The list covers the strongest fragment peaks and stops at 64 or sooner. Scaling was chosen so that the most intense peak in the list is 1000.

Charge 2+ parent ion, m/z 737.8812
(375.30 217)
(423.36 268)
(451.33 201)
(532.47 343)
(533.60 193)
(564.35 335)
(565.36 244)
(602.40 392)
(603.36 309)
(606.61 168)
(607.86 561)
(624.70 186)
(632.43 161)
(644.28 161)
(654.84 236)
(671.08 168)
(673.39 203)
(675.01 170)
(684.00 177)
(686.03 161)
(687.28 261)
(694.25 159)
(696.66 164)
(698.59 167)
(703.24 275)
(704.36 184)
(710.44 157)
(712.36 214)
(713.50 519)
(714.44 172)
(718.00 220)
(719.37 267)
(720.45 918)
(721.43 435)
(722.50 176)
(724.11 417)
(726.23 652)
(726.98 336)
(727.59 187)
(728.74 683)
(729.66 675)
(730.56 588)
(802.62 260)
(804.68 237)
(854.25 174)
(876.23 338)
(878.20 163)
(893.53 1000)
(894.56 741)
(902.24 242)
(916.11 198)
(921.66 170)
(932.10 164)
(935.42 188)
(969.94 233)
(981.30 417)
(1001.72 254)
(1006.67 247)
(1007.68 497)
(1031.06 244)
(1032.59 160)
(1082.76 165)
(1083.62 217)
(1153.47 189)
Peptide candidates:
  EPELLYQNIAER 99%
Chemical formula: C65H103N17O22; Share of listed intensity explained: 18%; From protein: SLIT and NTRK-like protein 2 (Slitrk2, Q810C0); Residues: 752-763; Taxon: Mus musculus; Residues whose order the peaks leave open: P2-L4, Y6-Q7, N8-I9, A10-R12
Annotated peaks: 375.30 = y3 | 602.40 = y5 | 893.53 = y7 | 1006.67 = y8 | 673.39 = y11(2+) | 451.33 = b4-18 | 564.35 = b5-18 | 1083.62 = b9-17 | 728.74 = prec-18(2+)

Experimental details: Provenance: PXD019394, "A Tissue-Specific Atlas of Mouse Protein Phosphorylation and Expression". Organism: Mus musculus. The digesting enzyme was trypsin. Instrument: LTQ Orbitrap; fragmentation: CID. Expect fragment mass errors of up to 0.5 m/z.